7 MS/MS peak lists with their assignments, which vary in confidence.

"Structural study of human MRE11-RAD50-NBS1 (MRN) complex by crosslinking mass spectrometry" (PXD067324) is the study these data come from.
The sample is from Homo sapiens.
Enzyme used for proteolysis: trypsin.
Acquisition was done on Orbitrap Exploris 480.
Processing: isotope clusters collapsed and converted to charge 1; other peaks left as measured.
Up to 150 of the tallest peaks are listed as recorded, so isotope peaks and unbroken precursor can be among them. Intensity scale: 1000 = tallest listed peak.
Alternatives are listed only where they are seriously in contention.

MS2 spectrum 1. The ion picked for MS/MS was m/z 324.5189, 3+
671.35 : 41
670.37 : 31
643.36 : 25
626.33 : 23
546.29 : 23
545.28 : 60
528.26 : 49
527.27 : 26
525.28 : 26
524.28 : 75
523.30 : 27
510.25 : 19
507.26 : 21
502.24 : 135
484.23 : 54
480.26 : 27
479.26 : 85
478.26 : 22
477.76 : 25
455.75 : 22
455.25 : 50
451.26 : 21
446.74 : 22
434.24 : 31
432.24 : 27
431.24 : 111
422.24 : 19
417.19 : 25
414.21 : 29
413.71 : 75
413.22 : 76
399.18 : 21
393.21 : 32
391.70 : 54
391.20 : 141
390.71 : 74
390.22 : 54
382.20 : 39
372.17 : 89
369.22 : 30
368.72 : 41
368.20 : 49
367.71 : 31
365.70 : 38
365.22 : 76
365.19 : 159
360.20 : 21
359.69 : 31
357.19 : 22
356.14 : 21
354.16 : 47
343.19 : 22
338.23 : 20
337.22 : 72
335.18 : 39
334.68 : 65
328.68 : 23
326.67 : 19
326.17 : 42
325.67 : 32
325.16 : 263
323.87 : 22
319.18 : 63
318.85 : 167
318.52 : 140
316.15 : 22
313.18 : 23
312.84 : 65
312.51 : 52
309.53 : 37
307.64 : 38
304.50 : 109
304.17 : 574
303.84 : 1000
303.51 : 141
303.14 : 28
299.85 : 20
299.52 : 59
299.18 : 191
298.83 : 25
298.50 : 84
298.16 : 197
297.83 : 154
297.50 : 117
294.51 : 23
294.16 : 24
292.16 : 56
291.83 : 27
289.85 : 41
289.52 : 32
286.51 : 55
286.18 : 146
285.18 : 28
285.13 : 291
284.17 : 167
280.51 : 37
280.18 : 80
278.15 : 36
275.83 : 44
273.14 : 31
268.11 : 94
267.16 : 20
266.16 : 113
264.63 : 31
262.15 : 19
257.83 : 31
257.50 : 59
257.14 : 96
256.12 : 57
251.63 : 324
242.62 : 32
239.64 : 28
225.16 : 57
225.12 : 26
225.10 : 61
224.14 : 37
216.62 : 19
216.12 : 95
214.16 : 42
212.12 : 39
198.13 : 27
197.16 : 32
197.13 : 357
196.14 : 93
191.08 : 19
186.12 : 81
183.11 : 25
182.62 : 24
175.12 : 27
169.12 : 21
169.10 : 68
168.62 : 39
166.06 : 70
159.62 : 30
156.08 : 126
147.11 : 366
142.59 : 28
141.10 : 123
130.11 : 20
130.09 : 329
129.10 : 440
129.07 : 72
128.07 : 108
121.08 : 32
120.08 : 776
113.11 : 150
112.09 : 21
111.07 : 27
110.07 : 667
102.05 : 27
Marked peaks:
110.07 → imm H
111.07 → imm H+i
120.08 → imm F
121.08 → imm F+i
129.10 → y1-18
130.09 → y1-17
130.11 → y1-18+i
142.59 → y2(2+)
147.11 → y1
214.16 → a2
216.12 → y3(2+)
216.62 → y3(2+)+i
224.14 → b2-18
225.12 → b2-17
262.15 → b4-18(2+)
264.63 → y4-17(2+)
266.16 → y2-18
267.16 → y2-18+i
273.14 → y4(2+)
284.17 → y2
285.18 → y2+i
318.52 → parent-18(3+)
318.85 → parent-17(3+)
319.18 → parent-17(3+)+i
357.19 → y5-17(2+)
365.70 → y5(2+)
399.18 → internal NFH
413.22 → b6(2+)
422.24 → y6(2+)
431.24 → y3
432.24 → y3+i
523.30 → b4-18
524.28 → b4-17
525.28 → b4-17+i
527.27 → y4-18
528.26 → y4-17
545.28 → y4
546.29 → y4+i
670.37 → b5-18
671.35 → b5-17
What it could be: {"QIK(cam)NFHK": "probable"}
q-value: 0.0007
Protein match: DNA repair protein RAD50 (RAD50, Q92878)
Neutral mass: 970.535 Da
Residues whose order the peaks leave open: none

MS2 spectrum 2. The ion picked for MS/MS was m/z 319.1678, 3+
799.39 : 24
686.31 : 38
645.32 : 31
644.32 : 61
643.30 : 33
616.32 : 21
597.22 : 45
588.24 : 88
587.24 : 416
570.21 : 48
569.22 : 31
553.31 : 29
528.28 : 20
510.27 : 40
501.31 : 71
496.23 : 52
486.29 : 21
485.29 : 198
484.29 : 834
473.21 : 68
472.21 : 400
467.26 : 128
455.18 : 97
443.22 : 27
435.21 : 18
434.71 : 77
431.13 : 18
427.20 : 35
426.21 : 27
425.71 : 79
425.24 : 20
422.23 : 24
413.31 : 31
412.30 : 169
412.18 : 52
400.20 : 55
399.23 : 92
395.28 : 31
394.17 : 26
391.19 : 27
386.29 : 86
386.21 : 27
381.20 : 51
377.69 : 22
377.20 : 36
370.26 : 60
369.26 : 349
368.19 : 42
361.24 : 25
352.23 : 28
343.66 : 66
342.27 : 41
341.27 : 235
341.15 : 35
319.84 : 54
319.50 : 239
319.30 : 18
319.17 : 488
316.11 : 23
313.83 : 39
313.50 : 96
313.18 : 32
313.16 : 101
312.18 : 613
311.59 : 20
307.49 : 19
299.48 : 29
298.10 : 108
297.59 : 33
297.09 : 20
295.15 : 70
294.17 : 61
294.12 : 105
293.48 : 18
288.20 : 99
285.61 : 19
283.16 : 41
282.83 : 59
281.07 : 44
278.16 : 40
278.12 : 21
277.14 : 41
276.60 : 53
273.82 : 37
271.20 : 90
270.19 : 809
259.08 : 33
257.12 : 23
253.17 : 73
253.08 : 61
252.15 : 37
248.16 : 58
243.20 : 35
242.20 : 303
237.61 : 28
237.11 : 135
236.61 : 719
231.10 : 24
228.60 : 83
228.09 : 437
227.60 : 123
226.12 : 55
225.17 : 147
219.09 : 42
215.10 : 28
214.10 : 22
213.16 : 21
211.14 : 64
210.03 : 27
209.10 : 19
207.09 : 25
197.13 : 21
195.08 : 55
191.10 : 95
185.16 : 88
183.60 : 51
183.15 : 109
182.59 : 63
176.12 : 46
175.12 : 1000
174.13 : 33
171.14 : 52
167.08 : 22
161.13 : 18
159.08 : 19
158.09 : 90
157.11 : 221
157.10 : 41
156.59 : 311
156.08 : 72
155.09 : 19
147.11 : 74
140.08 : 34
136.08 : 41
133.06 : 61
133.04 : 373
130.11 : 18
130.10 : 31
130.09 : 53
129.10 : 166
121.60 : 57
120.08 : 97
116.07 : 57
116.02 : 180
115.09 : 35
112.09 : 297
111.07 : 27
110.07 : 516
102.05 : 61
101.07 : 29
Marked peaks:
110.07 → imm H
111.07 → imm H+i
112.09 → imm R-17
133.04 → imm C(cam)
156.59 → y2(2+)
157.10 → y2(2+)+i
157.11 → y1-18
158.09 → y1-17
175.12 → y1
176.12 → y1+i
215.10 → internal N(deam)V
228.09 → y3-17(2+)
228.60 → y3-17(2+)+i
236.61 → y3(2+)
237.11 → y3(2+)+i
242.20 → a2
243.20 → a2+i
253.17 → b2-17
270.19 → b2
271.20 → b2+i
294.17 → y2-18
295.15 → y2-17
298.10 → internal C(cam)H
312.18 → y2
313.16 → parent-18(3+)
313.18 → y2+i
313.50 → parent-18(3+)+i
319.17 → parent(3+)
319.50 → parent(3+)+i
319.84 → parent(3+)+2i
343.66 → y5(2+)
368.19 → b3-17
391.19 → b6(2+)
400.20 → y6(2+)
455.18 → y3-17
467.26 → b4-17
472.21 → y3
473.21 → y3+i
484.29 → b4
485.29 → b4+i
486.29 → b4+2i
616.32 → a5
644.32 → b5
645.32 → b5+i
686.31 → y5
799.39 → y6
What it could be: {"RLN(deam)VC(cam)HR": "possible", "RN(deam)LVC(cam)HR": "unlikely"}
The order of two neighbouring residues is in doubt.
Neutral mass: 954.482 Da

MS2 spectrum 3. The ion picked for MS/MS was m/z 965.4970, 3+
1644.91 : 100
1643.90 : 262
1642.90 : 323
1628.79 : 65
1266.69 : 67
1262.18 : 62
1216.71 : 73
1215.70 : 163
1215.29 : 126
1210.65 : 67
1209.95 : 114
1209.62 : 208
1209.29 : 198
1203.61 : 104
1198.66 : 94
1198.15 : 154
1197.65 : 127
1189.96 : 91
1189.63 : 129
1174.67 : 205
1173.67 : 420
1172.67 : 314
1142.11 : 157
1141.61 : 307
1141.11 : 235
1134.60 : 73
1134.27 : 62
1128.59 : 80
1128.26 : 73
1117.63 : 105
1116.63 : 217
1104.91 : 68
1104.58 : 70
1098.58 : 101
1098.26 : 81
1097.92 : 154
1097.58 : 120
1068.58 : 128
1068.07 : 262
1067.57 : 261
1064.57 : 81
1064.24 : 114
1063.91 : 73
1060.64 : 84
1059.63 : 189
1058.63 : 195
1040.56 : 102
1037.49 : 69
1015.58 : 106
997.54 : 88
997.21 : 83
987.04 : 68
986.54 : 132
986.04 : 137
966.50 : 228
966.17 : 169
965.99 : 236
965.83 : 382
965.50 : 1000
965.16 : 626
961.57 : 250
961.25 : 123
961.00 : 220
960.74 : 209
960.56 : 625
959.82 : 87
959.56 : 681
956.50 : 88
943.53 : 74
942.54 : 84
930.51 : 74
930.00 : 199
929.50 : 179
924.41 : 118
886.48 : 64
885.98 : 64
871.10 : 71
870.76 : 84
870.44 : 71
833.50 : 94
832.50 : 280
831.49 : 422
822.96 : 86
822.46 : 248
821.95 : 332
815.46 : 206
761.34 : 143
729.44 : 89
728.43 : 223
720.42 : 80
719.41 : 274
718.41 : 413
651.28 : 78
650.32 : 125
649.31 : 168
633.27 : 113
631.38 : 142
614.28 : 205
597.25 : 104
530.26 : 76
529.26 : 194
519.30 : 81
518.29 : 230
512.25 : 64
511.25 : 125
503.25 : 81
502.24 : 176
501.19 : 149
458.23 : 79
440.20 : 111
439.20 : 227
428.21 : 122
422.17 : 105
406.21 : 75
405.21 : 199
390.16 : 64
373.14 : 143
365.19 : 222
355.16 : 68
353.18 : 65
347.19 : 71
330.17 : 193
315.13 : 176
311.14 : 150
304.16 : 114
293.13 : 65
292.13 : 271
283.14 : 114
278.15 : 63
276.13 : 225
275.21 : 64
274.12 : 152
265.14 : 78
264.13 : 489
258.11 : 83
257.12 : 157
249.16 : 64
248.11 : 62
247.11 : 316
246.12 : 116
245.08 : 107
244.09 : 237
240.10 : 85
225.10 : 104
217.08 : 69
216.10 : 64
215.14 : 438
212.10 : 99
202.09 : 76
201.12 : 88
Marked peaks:
217.08 → a2
240.10 → internal GEA-18
245.08 → b2
258.11 → internal GEA
275.21 → y2
355.16 → internal PGEA
373.14 → b3
428.21 → internal PGSSV
501.19 → b4
511.25 → internal FYIS
597.25 → b5-17
614.28 → b5
631.38 → y6
728.43 → y7
729.44 → y7+i
761.34 → b6
815.46 → y8
821.95 → y17(2+)
822.46 → y17(2+)+i
822.96 → y17(2+)+2i
885.98 → y18(2+)
886.48 → y18(2+)+i
924.41 → b7
929.50 → y19(2+)
930.00 → y19(2+)+i
930.51 → y19(2+)+2i
959.82 → parent-17(3+)
965.50 → parent(3+)
965.83 → parent(3+)+i
966.17 → parent(3+)+2i
966.50 → parent(3+)+3i
986.04 → y20(2+)
986.54 → y20(2+)+i
987.04 → y20(2+)+2i
1015.58 → y10
1037.49 → b8
1067.57 → y21(2+)
1068.07 → y21(2+)+i
1068.58 → y21(2+)+2i
1116.63 → y11
1117.63 → y11+i
1141.11 → y22(2+)
1141.61 → y22(2+)+i
1142.11 → y22(2+)+2i
1197.65 → y23(2+)
1198.15 → y23(2+)+i
1198.66 → y23(2+)+2i
1215.70 → y12
1216.71 → y12+i
1642.90 → y17
1643.90 → y17+i
1644.91 → y17+2i
What it could be: {"N(deam)EQQLFYISQPGSSVVTSLSPGEAVKK": "likely", "NEQ(deam)QLFYISQPGSSVVTSLSPGEAVKK": "unlikely"}
Localization is not certain.
Protein match: Double-strand break repair protein MRE11 (MRE11, P49959)
Neutral mass: 2893.469 Da

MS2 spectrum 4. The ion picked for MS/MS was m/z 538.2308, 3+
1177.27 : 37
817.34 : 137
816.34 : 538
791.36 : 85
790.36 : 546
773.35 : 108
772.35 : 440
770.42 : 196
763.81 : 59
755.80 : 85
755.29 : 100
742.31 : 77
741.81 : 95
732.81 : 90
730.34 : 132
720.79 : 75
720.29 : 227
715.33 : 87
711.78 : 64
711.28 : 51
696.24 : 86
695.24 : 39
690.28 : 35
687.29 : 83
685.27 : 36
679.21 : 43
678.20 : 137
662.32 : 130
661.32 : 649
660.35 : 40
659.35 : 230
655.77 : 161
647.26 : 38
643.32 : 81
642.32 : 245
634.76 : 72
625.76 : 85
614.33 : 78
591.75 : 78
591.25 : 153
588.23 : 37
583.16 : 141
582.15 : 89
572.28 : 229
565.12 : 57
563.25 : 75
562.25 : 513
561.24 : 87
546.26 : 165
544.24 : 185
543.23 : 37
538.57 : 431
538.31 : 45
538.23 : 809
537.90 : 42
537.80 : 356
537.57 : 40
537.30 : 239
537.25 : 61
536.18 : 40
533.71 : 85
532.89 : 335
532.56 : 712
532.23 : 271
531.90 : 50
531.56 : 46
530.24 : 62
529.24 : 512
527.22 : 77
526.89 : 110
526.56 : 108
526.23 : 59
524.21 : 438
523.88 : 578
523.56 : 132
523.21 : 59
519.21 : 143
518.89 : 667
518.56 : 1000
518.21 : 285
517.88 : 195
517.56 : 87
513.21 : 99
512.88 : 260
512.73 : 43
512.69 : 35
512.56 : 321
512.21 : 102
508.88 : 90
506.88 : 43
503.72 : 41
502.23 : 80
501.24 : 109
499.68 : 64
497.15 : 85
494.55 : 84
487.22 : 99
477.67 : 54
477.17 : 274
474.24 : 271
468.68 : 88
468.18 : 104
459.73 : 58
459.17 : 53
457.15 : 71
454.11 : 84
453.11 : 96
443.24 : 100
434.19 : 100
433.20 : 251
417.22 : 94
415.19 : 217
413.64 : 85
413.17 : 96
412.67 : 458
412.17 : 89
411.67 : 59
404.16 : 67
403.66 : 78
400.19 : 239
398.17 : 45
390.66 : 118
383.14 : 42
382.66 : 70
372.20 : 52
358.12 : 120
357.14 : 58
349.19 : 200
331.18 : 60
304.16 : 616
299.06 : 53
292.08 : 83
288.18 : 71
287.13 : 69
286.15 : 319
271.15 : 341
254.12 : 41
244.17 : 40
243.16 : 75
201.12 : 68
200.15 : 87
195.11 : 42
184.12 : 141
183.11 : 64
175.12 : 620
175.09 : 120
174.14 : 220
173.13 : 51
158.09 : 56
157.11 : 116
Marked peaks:
157.11 → y1-18
158.09 → y1-17
175.12 → y1
243.16 → a2
254.12 → b2-17
271.15 → b2
286.15 → y2-18
287.13 → y2-17
304.16 → y2
372.20 → a3
400.19 → b3
412.17 → b6(2+)
415.19 → y3-18
433.20 → y3
459.73 → y7(2+)
468.18 → b7-17(2+)
468.68 → b7-17(2+)+i
526.23 → b8(2+)
532.23 → parent-18(3+)
532.56 → parent-17(3+)
532.89 → parent-17(3+)+i
538.23 → parent(3+)
538.57 → parent(3+)+i
544.24 → y4-18
562.25 → y4
563.25 → y4+i
565.12 → b4-17
582.15 → b4
661.32 → y5
662.32 → y5+i
678.20 → b5-17
679.21 → b5-17+i
772.35 → y6-18
773.35 → y6-18+i
790.36 → y6
791.36 → y6+i
What it could be: {"RNEELKEVEEER + an iron(III) ion in place of three protons (+52.911 Da) (site open)": "probable"}
Protein match: DNA repair protein RAD50 (RAD50, Q92878)
Neutral mass: 1611.671 Da

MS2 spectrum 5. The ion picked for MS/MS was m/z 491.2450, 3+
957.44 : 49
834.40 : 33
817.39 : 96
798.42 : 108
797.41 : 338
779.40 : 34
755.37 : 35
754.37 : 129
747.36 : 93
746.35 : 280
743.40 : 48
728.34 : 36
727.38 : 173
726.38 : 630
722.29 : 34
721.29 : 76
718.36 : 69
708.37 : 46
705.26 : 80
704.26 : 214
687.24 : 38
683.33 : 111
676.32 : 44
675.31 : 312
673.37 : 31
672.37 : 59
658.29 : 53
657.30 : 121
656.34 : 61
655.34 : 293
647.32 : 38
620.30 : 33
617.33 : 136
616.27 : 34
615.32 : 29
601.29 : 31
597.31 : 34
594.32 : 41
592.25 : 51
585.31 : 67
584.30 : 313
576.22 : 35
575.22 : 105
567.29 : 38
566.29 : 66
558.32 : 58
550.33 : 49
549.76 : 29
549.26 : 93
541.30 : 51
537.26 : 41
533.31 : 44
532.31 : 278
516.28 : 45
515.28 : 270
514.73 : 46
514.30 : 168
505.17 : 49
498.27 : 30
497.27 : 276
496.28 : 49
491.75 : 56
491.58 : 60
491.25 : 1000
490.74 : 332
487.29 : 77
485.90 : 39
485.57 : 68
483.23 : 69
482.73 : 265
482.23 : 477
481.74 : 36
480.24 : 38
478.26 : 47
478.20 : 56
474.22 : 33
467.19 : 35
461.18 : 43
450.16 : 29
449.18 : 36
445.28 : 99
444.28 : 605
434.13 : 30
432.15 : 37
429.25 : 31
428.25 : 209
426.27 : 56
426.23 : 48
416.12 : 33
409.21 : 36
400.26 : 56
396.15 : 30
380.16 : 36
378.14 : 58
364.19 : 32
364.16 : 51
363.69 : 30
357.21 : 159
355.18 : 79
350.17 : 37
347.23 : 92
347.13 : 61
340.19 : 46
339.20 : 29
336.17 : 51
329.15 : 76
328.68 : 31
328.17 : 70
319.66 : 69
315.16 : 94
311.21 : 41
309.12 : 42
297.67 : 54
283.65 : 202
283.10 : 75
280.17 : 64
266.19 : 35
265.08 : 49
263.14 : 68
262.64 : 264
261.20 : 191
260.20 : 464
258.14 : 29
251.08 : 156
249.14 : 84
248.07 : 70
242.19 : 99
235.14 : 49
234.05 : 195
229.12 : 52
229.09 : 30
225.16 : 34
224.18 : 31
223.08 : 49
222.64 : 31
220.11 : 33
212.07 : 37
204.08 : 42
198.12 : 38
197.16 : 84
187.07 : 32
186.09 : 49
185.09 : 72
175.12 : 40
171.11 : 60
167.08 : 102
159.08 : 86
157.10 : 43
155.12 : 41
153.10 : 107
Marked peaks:
157.10 → internal PS-28
159.08 → internal AS
167.08 → internal PS-18
185.09 → internal PS
187.07 → internal DA
212.07 → internal N(-nh3)N
222.64 → y4(2+)
224.18 → b2-18
225.16 → b2-17
229.12 → internal LD
242.19 → b2
248.07 → internal SC(cam)
249.14 → b5-18(2+)
258.14 → b5(2+)
260.20 → y2
261.20 → y2+i
283.10 → internal AN(-nh3)N
309.12 → internal N(-nh3)NP
319.66 → y6-17(2+)
328.17 → y6(2+)
328.68 → y6(2+)+i
329.15 → b6-18(2+)
339.20 → b3-18
340.19 → b3-17
347.23 → y3
355.18 → y7-17(2+)
357.21 → b3
363.69 → y7(2+)
380.16 → internal AN(-nh3)NP
396.15 → internal N(-nh3)NPS
400.26 → a4
426.27 → y4-18
428.25 → b4
429.25 → b4+i
434.13 → internal DASC(cam)
444.28 → y4
445.28 → y4+i
485.57 → parent-17(3+)
485.90 → parent-17(3+)+i
487.29 → a5
497.27 → b5-18
498.27 → b5-18+i
514.73 → b10(2+)
515.28 → b5
516.28 → b5+i
541.30 → y5-17
549.26 → y11-18(2+)
549.76 → y11-18(2+)+i
558.32 → y5
647.32 → a6
655.34 → y6
656.34 → y6+i
657.30 → b6-18
675.31 → b6
676.32 → b6+i
708.37 → y7-18
718.36 → a7
726.38 → y7
727.38 → y7+i
728.34 → b7-18
746.35 → b7
747.36 → b7+i
779.40 → y8-18
797.41 → y8
798.42 → y8+i
817.39 → b8
957.44 → y9
What it could be: {"KLDASC(cam)AAN(-nh3)NPSLK": "likely", "KLDASC(cam)AANN(-nh3)PSLK": "unlikely"}
Localization is not certain.
Neutral mass: 1470.713 Da

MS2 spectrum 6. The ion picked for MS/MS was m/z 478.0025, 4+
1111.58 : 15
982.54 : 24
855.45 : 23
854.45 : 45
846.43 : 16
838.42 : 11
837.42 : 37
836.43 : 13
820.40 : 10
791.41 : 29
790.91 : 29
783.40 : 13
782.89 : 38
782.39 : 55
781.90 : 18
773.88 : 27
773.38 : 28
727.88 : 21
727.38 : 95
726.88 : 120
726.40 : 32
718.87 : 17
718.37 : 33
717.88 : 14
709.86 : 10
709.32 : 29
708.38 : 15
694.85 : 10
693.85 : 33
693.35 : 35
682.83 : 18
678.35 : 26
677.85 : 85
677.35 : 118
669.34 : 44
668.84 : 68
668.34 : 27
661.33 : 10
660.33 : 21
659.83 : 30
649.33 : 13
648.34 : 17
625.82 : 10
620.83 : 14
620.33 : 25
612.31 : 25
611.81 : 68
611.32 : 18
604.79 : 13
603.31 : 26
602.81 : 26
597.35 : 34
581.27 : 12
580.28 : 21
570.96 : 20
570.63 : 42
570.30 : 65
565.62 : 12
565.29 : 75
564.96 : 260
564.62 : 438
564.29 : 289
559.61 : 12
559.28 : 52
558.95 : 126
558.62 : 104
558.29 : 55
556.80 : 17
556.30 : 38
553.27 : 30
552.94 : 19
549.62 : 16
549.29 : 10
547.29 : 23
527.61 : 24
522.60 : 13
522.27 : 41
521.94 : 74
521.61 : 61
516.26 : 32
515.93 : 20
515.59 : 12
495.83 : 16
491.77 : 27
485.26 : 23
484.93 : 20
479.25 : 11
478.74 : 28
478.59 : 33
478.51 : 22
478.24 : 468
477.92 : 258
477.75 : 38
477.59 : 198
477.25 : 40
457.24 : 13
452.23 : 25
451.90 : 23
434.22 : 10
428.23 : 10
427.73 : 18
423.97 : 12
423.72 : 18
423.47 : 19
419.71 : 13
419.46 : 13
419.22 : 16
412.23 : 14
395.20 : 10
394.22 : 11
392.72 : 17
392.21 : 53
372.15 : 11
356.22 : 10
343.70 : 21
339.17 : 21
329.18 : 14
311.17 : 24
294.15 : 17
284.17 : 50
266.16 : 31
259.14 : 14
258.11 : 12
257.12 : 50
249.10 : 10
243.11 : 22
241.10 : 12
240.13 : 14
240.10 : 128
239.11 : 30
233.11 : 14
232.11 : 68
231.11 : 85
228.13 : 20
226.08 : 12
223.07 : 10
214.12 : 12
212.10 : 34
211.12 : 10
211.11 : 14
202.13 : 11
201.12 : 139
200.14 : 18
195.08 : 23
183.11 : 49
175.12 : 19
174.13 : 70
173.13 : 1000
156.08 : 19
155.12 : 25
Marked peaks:
173.13 → a2
174.13 → a2+i
183.11 → b2-18
200.14 → internal VQ-28
201.12 → b2
202.13 → b2+i
214.12 → internal VN
228.13 → internal VQ
240.10 → internal QE-18
241.10 → internal QE-18+i
243.11 → internal NQ
257.12 → internal QQ
258.11 → internal QE
266.16 → y2-18
284.17 → y2
311.17 → b3-18
329.18 → b3
372.15 → internal NQE
394.22 → y3-18
395.20 → y3-17
412.23 → y3
419.22 → y6-17(2+)
427.73 → y6(2+)
428.23 → y6(2+)+i
451.90 → y10(3+)
452.23 → y10(3+)+i
457.24 → b4
484.93 → y11(3+)
485.26 → y11(3+)+i
491.77 → y7(2+)
527.61 → y12(3+)
547.29 → y8-18(2+)
556.30 → y8(2+)
556.80 → y8(2+)+i
570.30 → y13(3+)
570.63 → y13(3+)+i
570.96 → y13(3+)+2i
580.28 → internal EK(cam)QH
597.35 → y4
611.32 → y9-18(2+)
611.81 → y9-17(2+)
612.31 → y9-17(2+)+i
620.33 → y9(2+)
620.83 → y9(2+)+i
668.34 → y10-18(2+)
668.84 → y10-17(2+)
669.34 → y10-17(2+)+i
677.35 → y10(2+)
677.85 → y10(2+)+i
678.35 → y10(2+)+2i
708.38 → y5-18
717.88 → y11-18(2+)
718.37 → y11-17(2+)
718.87 → y11-17(2+)+i
726.40 → y5
726.88 → y11(2+)
727.38 → y11(2+)+i
727.88 → y11(2+)+2i
782.39 → y12-17(2+)
782.89 → y12-17(2+)+i
783.40 → y12-17(2+)+2i
790.91 → y12(2+)
791.41 → y12(2+)+i
836.43 → y6-18
837.42 → y6-17
838.42 → y6-17+i
846.43 → y13-17(2+)
854.45 → y6
855.45 → y6+i
982.54 → y7
1111.58 → y8
What it could be: {"TVQQVNQEKQEK(cam)QHK": "probable"}
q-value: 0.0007
Protein match: DNA repair protein RAD50 (RAD50, Q92878)
Neutral mass: 1907.981 Da
Residues whose order the peaks leave open: T1-V2, H14-K15

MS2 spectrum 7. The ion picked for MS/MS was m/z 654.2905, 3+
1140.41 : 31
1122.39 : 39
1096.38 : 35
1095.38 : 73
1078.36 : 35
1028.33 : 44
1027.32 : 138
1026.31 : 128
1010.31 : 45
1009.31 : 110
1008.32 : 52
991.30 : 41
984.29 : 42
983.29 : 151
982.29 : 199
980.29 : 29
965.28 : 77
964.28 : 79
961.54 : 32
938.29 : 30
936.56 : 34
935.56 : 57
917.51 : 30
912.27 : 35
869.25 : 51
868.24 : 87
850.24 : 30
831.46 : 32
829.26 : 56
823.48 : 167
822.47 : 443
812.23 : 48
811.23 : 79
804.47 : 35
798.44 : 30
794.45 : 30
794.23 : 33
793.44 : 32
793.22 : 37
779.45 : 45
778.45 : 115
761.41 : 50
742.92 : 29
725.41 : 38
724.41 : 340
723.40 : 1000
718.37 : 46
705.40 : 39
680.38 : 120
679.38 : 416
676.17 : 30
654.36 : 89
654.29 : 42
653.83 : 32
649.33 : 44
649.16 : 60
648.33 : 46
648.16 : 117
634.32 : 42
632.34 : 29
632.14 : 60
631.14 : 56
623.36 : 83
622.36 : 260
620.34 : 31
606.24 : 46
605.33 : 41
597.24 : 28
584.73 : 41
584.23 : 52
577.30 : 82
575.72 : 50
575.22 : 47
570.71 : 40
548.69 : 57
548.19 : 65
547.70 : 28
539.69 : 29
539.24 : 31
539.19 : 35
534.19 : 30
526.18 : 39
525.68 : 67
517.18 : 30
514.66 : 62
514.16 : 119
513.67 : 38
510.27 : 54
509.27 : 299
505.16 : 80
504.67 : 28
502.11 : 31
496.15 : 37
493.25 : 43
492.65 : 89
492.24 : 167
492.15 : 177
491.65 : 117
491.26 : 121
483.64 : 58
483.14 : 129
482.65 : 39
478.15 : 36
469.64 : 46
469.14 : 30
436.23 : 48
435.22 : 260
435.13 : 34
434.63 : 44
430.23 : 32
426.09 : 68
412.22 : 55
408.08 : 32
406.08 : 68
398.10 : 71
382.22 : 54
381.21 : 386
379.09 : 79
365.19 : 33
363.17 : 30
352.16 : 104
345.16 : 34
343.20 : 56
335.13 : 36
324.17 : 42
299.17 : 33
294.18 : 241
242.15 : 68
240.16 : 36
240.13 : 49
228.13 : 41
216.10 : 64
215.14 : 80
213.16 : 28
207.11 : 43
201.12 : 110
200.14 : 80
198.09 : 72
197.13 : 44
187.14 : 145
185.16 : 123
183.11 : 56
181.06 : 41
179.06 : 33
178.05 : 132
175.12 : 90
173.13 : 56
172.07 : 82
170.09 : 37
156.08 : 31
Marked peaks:
294.18 → y2
324.17 → a3
335.13 → internal YGN
343.20 → internal TIQ
345.16 → internal QSF-18
352.16 → b3
363.17 → internal QSF
381.21 → y3
382.22 → y3+i
430.23 → internal TIQS
491.26 → y4-18
492.24 → y4-17
493.25 → y4-17+i
509.27 → y4
510.27 → y4+i
605.33 → y5-17
622.36 → y5
623.36 → y5+i
705.40 → y6-18
723.40 → y6
724.41 → y6+i
725.41 → y6+2i
804.47 → y7-18
822.47 → y7
823.48 → y7+i
912.27 → b8
935.56 → y8
936.56 → y8+i
1026.31 → b9
1027.32 → b9+i
1028.33 → b9+2i
What it could be: {"VDHTGEYGNLVTIQSFK, carrying an iron(III) ion in place of three protons (+52.911 Da) at an undetermined site": "probable"}
Protein match: Serine-protein kinase ATM (ATM, Q13315)
Neutral mass: 1959.850 Da